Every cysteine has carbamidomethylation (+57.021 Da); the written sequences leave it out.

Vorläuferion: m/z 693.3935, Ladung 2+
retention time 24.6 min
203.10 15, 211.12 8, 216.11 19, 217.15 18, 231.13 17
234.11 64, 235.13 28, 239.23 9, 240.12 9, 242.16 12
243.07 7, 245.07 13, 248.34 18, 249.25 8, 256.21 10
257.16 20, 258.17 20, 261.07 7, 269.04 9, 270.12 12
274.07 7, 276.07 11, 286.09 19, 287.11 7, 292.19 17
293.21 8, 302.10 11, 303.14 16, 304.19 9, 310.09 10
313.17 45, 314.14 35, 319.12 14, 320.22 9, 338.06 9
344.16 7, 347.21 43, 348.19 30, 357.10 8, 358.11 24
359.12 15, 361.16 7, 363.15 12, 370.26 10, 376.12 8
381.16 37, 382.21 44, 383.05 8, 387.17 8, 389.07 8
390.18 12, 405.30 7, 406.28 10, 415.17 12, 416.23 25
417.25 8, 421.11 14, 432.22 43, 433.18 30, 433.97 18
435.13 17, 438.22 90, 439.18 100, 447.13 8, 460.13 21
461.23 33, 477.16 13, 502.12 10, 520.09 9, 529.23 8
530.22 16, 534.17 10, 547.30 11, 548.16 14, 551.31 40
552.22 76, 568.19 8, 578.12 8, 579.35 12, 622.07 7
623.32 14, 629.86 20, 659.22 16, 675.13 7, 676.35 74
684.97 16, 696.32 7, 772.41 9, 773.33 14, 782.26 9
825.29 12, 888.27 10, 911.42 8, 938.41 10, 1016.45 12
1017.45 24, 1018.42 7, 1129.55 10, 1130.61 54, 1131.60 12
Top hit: KKIEDLNIEAGR - probable
PTMs: none
Precursor error: +3.6 ppm
Cleavages seen: 6 of 11
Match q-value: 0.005
From protein: Probable endonuclease 4 (nfo, P54476)
Observed mass: 1384.772 Da
Stretches of unproven order: E4-D5, N7-I8, A10-R12
Fragment assignments:
mz,ion
303.14,y3+
432.22,y4+
659.22,y6+
772.41,y7+
1016.45,y9+
1129.55,y10+
257.16,b2+
370.26,b3+
415.17,y4-NH3+
239.23,b2-H2O+

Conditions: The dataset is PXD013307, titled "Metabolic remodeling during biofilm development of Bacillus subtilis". Material from Bacillus subtilis subsp. subtilis NCIB 3610 = ATCC 6051 = DSM 10 was analysed. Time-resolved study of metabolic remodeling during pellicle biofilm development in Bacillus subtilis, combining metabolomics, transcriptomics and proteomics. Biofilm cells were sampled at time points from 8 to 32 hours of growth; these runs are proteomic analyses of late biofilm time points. Experimental condition: strain: NCIB 3610; material: pellicle biofilm cells; time: 32 h. The peptides result from digestion with trypsin. Tandem mass spectra were obtained by HCD. Low-resolution MS/MS; allow 0.5 m/z on fragment masses.